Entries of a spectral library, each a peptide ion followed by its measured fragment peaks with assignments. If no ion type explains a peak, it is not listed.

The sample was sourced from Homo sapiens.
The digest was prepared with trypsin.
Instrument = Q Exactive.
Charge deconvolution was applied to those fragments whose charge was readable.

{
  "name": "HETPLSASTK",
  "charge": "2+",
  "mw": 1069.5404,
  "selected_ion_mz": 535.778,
  "peak_mz": [147.113, 230.151, 239.114, 248.160, 249.097, 267.108, 335.192, 368.157, 493.261, 703.401, 804.443, 823.390, 933.498, 1070.547],
  "ab": [0.084, 0.022, 0.167, 0.039, 0.048, 0.385, 0.083, 0.093, 0.106, 0.205, 0.329, 0.030, 0.141, 1.000],
  "ion": ["y1", "y2-H2O", "a2", "y2", "b2-H2O", "b2", "y3", "b3", "y5", "y7", "y8", "b8", "y9", "prec"]
}
Estimated confidence: near certain

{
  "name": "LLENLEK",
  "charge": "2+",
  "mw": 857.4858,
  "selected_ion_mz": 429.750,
  "peak_mz": [147.113, 199.180, 226.082, 227.176, 228.134, 243.134, 244.092, 258.145, 276.155, 339.167, 357.177, 389.240, 503.284, 614.313, 632.323, 745.407],
  "ab": [0.182, 0.536, 0.159, 0.170, 0.117, 0.039, 0.135, 0.102, 0.128, 0.060, 0.201, 0.059, 0.094, 0.257, 1.000, 0.709],
  "ion": ["y1", "a2", "int EN-H2O", "b2", "int NL", "int LE", "int EN", "y2-H2O", "y2", "int LEN-H2O", "int LEN", "y3", "y4", "y5-H2O", "y5", "y6"]
}
Estimated confidence: near certain

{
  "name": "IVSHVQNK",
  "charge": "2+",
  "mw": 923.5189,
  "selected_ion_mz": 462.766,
  "peak_mz": [147.114, 185.165, 213.160, 225.099, 261.155, 313.175, 324.167, 371.201, 372.189, 389.214, 437.256, 452.224, 488.283, 536.322, 625.342, 712.373, 811.440],
  "ab": [0.028, 0.414, 0.160, 0.183, 0.058, 0.133, 0.175, 0.055, 0.048, 0.113, 0.040, 0.051, 0.209, 0.040, 0.122, 1.000, 0.340],
  "ion": ["y1", "a2", "b2", "int SH", "y2", "y5++", "int VSH", "y3-H2O", "y3-NH3", "y3", "b4", "int SHVQ", "y4", "b5", "y5", "y6", "y7"]
}
Estimated confidence: near certain

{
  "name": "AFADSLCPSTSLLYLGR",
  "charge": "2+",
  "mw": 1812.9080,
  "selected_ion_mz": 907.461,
  "peak_mz": [191.117, 201.123, 219.111, 232.139, 256.092, 274.103, 290.148, 304.132, 334.137, 345.223, 405.173, 492.207, 508.285, 621.366, 690.284, 1106.615, 1209.622, 1322.703, 1409.738, 1524.774, 1595.812],
  "ab": [0.090, 0.039, 0.105, 0.039, 0.015, 0.043, 0.047, 0.033, 0.049, 0.051, 0.028, 0.038, 0.050, 0.015, 0.017, 1.000, 0.700, 0.155, 0.133, 0.100, 0.068],
  "ion": ["a2", "int SL", "b2", "y2", "int ADS-H2O", "int ADS", "b3", "int SLC", "int FAD", "y3", "b4", "b5", "y4", "y5", "b7-H2O", "y10", "y11", "y12", "y13", "y14", "y15"]
}
Estimated confidence: near certain

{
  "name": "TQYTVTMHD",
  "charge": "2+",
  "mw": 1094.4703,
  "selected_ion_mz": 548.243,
  "peak_mz": [173.128, 201.123, 202.118, 212.102, 213.086, 230.113, 247.106, 253.093, 265.118, 269.105, 271.102, 370.154, 375.164, 393.176, 402.141, 465.230, 488.713, 503.186, 602.261, 703.308, 848.356, 866.367],
  "ab": [0.044, 0.029, 0.024, 0.133, 0.045, 0.691, 0.040, 0.054, 0.033, 0.044, 1.000, 0.121, 0.032, 0.038, 0.286, 0.049, 0.125, 0.391, 0.211, 0.313, 0.052, 0.869],
  "ion": ["int TV-CO", "int TV", "a2", "b2-H2O", "b2-NH3", "b2", "int YT-H2O", "y2-H2O", "int YT", "int MH", "y2", "int TMH", "b3-H2O", "b3", "y3", "int YTVT", "y8-H2O++", "y4", "y5", "y6", "y7-H2O", "y7"]
}
Estimated confidence: near certain

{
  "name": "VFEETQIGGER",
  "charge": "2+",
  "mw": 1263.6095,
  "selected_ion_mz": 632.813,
  "peak_mz": [175.118, 219.148, 230.113, 241.080, 247.143, 249.122, 259.092, 277.117, 361.181, 376.187, 406.158, 418.202, 531.289, 659.341, 760.392, 871.423, 889.433, 1000.459, 1018.474, 1165.544],
  "ab": [0.089, 0.438, 0.025, 0.023, 0.196, 0.065, 0.061, 0.079, 0.030, 0.065, 0.052, 0.356, 0.302, 0.131, 0.378, 0.055, 0.469, 0.157, 1.000, 0.146],
  "ion": ["y1", "a2", "int TQ", "int EE-H2O", "b2", "int FE-CO", "int EE", "int FE", "y3", "b3", "int FEE", "y4", "y5", "y6", "y7", "y8-H2O", "y8", "y9-H2O", "y9", "y10"]
}
Estimated confidence: near certain